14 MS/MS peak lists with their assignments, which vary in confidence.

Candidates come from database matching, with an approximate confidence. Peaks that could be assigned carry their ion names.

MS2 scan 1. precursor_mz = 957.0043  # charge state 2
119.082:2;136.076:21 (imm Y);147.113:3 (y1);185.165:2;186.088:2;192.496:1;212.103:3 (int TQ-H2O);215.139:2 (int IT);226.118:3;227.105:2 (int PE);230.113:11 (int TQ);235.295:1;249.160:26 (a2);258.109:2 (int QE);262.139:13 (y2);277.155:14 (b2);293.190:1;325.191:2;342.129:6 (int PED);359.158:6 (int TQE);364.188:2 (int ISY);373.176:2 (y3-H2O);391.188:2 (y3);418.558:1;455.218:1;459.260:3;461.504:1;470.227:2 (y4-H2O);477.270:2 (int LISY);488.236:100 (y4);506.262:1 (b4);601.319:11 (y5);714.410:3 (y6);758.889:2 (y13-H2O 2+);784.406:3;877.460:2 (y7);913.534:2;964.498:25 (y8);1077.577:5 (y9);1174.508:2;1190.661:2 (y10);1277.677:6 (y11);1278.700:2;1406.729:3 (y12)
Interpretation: YITQESLISYLLPEDK picked at isotope +1
Match confidence: high, 99%
Other possibilities: none
Calculated monoisotopic mass: 1910.9877 Da; Backbone bonds with an ion: 13 of 15; Observed mass: 1911.994 Da (M+1 peak)

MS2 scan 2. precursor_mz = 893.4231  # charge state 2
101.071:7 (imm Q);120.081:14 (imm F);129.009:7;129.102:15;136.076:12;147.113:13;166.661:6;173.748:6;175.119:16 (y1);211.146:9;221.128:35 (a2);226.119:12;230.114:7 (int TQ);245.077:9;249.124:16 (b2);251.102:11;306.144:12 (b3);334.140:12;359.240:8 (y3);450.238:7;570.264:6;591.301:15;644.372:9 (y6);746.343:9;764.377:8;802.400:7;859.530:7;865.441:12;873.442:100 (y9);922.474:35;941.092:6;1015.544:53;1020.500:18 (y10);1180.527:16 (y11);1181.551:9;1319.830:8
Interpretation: TFGATQC[Carbamidomethyl]FGGDLGDAIR
Match confidence: fairly high, 90%
Other possibilities: none
Calculated monoisotopic mass: 1784.8152 Da; Backbone bonds with an ion: 8 of 16; Observed mass: 1784.832 Da

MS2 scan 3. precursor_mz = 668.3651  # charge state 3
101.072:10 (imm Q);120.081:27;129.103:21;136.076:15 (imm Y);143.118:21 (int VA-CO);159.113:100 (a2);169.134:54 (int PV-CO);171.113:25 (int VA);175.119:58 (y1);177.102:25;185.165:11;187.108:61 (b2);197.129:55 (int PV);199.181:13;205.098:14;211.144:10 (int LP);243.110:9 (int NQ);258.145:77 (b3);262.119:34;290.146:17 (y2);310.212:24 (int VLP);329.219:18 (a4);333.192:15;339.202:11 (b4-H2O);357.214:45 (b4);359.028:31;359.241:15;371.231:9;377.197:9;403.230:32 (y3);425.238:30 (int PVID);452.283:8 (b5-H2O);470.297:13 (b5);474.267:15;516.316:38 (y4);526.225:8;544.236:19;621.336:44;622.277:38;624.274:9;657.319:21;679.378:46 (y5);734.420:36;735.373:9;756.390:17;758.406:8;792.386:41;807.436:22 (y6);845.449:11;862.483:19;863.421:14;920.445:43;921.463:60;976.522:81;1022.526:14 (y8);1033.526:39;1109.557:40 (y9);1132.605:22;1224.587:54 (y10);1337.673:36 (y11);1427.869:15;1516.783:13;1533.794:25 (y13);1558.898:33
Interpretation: SVAVLPVIDSTNQYLLDR
Match confidence: high, 99%
Other possibilities: none
Calculated monoisotopic mass: 2002.0735 Da; Backbone bonds with an ion: 14 of 17; Observed mass: 2002.073 Da

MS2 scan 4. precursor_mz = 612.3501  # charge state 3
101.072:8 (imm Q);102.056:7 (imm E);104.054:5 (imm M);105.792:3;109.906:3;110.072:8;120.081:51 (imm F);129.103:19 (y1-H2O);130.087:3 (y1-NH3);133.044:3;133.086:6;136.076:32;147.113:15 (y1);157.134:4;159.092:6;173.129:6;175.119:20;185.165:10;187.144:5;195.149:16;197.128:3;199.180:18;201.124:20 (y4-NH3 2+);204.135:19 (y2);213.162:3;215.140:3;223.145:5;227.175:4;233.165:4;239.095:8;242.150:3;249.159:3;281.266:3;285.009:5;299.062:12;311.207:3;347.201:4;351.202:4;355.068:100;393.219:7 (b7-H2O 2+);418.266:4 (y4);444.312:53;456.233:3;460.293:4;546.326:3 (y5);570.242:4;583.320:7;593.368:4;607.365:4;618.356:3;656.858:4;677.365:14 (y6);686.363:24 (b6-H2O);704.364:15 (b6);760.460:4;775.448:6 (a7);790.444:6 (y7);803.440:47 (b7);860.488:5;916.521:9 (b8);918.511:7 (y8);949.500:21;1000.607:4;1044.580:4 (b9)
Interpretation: RAEFLSVLQLMQTIGK picked at isotope +1
Match confidence: high, 99%
Other possibilities: none
Calculated monoisotopic mass: 1833.0182 Da; Backbone bonds with an ion: 9 of 15; Observed mass: 1834.028 Da (M+1 peak)

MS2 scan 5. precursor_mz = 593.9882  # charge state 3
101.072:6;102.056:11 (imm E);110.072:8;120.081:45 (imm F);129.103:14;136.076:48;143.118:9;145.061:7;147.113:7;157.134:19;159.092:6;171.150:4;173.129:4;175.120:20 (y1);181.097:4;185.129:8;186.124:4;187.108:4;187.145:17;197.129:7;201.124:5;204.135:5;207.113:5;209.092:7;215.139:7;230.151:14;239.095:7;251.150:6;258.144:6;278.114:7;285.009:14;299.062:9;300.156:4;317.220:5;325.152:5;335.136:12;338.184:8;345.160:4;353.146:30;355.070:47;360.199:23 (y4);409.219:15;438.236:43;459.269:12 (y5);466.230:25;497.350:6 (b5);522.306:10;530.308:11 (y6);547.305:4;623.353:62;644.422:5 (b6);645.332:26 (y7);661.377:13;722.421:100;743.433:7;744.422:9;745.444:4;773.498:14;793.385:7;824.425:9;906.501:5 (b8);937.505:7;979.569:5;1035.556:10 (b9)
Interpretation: KAAIIFFDEVDAVGGAR picked at isotope +1
Match confidence: high, 99%
Other possibilities: none
Calculated monoisotopic mass: 1777.9363 Da; Backbone bonds with an ion: 9 of 16; Observed mass: 1778.943 Da (M+1 peak)

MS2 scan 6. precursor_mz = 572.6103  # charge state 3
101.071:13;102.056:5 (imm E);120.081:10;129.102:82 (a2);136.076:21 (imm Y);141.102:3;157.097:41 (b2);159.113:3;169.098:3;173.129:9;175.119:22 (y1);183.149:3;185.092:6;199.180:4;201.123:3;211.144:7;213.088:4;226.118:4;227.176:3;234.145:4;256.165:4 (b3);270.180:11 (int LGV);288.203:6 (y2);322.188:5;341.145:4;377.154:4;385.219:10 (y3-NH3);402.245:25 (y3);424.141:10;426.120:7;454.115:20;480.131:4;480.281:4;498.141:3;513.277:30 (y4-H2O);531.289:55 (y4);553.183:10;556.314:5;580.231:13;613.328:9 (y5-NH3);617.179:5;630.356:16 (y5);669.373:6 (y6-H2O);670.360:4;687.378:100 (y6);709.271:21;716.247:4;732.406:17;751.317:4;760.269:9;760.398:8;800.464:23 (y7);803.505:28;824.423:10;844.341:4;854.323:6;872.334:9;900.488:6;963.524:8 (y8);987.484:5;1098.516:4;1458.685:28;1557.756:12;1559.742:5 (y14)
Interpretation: GVVGGTEEYLGVENLR plus an aluminium ion in place of three protons (+23.958 Da), site not determined
Match confidence: fairly high, 90%
Other possibilities: none
Observed mass: 1714.809 Da

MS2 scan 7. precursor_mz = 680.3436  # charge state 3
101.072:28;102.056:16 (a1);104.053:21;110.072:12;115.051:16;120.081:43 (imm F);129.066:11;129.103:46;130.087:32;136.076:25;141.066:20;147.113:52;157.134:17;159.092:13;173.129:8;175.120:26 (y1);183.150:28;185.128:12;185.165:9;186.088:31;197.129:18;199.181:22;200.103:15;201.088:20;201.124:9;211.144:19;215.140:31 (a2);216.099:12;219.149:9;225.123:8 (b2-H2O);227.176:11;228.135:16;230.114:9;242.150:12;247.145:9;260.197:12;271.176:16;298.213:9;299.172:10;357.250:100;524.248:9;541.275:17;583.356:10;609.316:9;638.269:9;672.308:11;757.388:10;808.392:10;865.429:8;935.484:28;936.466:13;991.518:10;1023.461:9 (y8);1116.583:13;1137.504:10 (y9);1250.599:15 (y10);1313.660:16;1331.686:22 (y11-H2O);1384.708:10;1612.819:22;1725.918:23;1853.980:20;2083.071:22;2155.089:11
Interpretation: EIAEVFVLNAEEDEFKR picked at isotope +1
Match confidence: medium, 65%
Other possibilities: another sequence or form - very low, 35%
Observed mass: 2038.009 Da (M+1 peak)

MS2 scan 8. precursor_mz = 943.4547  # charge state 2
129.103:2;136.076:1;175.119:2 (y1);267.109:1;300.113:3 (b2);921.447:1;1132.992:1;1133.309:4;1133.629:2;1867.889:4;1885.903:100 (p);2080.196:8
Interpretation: C[Pyro-carbamidomethyl]RPNTSNLNEQLAMVR
Match confidence: low, 40%
Other possibilities: another sequence or form - low, 60%
Observed mass: 1884.895 Da

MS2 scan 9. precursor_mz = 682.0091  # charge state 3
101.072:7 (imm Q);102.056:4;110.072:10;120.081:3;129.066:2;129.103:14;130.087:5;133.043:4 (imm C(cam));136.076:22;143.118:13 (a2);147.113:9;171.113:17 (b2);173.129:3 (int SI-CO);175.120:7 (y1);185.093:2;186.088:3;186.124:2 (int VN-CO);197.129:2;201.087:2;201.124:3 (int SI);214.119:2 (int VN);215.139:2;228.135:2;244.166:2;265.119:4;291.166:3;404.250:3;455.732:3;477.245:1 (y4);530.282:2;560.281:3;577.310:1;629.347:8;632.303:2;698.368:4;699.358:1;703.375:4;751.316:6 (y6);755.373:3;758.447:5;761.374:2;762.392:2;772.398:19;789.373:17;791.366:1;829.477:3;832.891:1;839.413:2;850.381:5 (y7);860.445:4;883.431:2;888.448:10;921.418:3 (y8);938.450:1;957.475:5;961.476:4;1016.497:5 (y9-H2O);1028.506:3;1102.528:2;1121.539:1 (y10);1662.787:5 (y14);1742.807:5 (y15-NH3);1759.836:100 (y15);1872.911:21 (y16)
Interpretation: AVLPC[Carbamidomethyl]RPQSIAVNC[Carbamidomethyl]NSTR picked at isotope +1
Match confidence: fairly high, 90%
Other possibilities: none
Calculated monoisotopic mass: 2042.0150 Da; Backbone bonds with an ion: 9 of 17; Observed mass: 2043.005 Da (M+1 peak)

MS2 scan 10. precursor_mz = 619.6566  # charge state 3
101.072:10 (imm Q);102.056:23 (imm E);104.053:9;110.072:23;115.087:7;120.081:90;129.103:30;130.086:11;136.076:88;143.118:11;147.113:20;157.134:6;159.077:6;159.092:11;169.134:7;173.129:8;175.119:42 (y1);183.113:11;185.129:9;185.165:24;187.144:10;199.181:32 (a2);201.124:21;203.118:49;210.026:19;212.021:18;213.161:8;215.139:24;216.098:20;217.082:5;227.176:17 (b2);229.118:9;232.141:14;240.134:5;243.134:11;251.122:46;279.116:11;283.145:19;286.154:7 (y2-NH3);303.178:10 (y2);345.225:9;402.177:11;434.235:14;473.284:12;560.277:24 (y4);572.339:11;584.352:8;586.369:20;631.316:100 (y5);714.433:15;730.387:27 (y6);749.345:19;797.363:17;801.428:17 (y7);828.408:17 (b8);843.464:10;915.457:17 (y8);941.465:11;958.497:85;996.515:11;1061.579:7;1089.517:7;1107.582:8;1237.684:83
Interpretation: LIQSDVDGLNAVAQEQR picked at isotope +1
Match confidence: high, 99%
Other possibilities: none
Calculated monoisotopic mass: 1854.9436 Da; Backbone bonds with an ion: 9 of 16; Observed mass: 1855.948 Da (M+1 peak)

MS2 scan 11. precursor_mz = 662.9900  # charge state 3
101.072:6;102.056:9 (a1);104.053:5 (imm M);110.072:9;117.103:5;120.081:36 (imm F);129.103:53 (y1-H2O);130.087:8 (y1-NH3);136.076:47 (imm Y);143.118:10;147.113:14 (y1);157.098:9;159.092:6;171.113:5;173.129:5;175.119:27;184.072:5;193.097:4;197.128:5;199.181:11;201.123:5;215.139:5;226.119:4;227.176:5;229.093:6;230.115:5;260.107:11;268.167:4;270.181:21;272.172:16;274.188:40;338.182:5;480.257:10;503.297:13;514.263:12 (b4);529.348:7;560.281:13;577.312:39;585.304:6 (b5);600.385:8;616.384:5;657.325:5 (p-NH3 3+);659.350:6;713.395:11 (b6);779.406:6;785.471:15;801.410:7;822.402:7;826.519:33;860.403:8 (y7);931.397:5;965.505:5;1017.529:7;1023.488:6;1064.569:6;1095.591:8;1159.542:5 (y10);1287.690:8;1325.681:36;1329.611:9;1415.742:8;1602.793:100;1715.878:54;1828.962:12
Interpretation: ERIDAKN[Deamidated]GLENYAFSMK
Match confidence: medium, 65%
Other possibilities: another sequence or form - very low, 35%
Observed mass: 1985.948 Da

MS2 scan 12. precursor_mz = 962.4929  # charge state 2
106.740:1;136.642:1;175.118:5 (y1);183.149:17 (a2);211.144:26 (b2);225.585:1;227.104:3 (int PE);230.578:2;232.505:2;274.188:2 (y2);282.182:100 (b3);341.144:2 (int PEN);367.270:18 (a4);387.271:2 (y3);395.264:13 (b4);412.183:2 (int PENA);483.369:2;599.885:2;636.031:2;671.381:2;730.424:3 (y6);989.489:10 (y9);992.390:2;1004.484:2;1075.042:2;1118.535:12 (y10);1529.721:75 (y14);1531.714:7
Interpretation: PLALPENAEGSDTQNIVR
Match confidence: high, 99%
Other possibilities: none
Calculated monoisotopic mass: 1922.9698 Da; Backbone bonds with an ion: 9 of 17; Observed mass: 1922.971 Da

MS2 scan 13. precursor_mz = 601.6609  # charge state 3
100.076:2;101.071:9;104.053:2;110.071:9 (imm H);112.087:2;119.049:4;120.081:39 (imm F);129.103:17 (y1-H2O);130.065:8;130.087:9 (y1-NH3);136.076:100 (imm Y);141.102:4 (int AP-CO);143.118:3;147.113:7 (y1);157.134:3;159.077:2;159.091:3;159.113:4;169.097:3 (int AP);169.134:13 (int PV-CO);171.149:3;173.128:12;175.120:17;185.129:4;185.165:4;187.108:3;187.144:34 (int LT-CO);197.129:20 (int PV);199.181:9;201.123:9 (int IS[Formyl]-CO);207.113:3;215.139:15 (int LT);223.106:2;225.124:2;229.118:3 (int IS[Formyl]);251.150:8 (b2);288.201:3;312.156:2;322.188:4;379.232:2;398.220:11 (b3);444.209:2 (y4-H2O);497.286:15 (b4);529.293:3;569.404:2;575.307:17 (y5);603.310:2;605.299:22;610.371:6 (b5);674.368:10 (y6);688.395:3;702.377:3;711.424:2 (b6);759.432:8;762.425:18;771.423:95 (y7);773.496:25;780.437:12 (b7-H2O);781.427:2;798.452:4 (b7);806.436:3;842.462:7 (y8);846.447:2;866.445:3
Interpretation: IHFVLTSYAPVIS[Formyl]AEK
Match confidence: fairly high, 85%
Other possibilities: another sequence or form - very low, 15%
Calculated monoisotopic mass: 1801.9614 Da; Backbone bonds with an ion: 11 of 15; Observed mass: 1801.961 Da

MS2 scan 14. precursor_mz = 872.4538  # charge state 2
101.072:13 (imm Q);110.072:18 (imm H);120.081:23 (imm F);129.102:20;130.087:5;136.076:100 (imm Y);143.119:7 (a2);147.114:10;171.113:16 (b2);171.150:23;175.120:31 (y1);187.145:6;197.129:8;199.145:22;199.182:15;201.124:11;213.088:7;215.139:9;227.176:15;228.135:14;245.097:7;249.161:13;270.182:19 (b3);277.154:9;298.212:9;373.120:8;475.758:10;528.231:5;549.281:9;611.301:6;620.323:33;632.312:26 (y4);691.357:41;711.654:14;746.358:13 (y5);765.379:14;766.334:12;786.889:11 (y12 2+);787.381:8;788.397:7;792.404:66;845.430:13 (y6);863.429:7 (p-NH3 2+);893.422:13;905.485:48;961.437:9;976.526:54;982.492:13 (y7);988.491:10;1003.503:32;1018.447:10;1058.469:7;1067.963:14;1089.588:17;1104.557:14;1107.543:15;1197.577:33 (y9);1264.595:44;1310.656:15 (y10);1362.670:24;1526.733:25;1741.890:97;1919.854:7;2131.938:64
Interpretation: GIVYLSQHVNYFFR picked at isotope +1
Match confidence: high, 99%
Other possibilities: none
Calculated monoisotopic mass: 1741.8940 Da; Backbone bonds with an ion: 9 of 13; Observed mass: 1742.893 Da (M+1 peak)

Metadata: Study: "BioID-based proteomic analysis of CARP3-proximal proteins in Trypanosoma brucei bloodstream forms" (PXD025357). The sample under study is from Trypanosoma brucei. The digesting enzyme was trypsin. Spectrometer: Q Exactive. Peaks come from MaxQuant's processed lists, in which most multiply charged fragments are given as 1+.